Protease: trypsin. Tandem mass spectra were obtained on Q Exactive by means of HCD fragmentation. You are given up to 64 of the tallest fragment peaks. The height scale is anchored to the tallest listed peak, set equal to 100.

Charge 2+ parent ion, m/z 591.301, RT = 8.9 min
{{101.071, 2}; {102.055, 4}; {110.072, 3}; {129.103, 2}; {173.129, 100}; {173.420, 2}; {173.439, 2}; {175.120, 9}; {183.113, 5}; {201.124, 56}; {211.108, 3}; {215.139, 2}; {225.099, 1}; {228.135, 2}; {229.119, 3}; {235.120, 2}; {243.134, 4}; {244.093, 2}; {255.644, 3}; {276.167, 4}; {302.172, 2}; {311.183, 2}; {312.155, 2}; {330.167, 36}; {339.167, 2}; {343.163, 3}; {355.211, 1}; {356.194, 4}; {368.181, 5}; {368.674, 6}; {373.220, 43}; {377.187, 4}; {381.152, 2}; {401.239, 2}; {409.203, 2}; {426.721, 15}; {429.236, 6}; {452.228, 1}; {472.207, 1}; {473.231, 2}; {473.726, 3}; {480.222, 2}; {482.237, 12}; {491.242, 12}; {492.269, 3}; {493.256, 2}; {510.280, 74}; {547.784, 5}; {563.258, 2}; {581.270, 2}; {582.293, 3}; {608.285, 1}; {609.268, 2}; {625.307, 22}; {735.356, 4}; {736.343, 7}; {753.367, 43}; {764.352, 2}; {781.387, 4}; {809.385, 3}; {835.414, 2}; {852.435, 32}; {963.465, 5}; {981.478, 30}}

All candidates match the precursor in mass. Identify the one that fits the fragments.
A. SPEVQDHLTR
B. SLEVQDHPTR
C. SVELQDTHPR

Candidate B. Ion matches (b and y): 3 for A, 16 for B and 7 for C.

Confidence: firm
Matched peaks:
101.071 imm. Q
102.055 imm. E
110.072 imm. H
173.129 a2
175.120 y1
183.113 b2-18
201.124 b2
211.108 internal-EV-18
215.139 internal-LE-28
228.135 internal-VQ
229.119 internal-EV
235.120 internal-HP
243.134 internal-LE
244.093 internal-QD
276.167 y2
302.172 a3
312.155 b3-18
330.167 b3
343.163 internal-VQD
355.211 y3-18
356.194 y3-17
368.181 y6-18^2
368.674 y6-17^2
373.220 y3
377.187 y6^2
381.152 internal-QDH
401.239 a4
426.721 y7^2
429.236 b4
472.207 internal-EVQD
480.222 internal-VQDH
482.237 y8-18^2
491.242 y8^2
492.269 y4-18
493.256 y4-17
510.280 y4
547.784 y9^2
582.293 precursor-18^2
608.285 y5-17
625.307 y5
735.356 y6-18
736.343 y6-17
753.367 y6
781.387 a7
809.385 b7
835.414 y7-17
852.435 y7
963.465 y8-18
981.478 y8